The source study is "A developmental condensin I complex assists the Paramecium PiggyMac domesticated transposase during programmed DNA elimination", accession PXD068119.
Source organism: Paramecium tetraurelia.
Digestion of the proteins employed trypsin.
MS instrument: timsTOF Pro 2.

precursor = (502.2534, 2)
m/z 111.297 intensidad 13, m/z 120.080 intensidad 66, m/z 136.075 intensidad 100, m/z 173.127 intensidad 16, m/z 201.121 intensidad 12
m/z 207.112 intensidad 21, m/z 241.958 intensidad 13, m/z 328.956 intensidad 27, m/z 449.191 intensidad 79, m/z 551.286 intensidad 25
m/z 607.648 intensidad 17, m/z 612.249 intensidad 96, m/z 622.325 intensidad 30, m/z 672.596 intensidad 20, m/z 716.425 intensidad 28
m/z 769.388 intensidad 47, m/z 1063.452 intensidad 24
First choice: YAFAQTFR
ID confidence: 90%
Mods: none
Precursor mass error: -0.1 ppm
Backbone bonds with an ion: 3 of 7
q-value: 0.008
Labelled peaks: 120.080 imm. F | 136.075 imm. Y | 207.112 a2 | 551.286 y4 | 622.325 y5 | 769.388 y6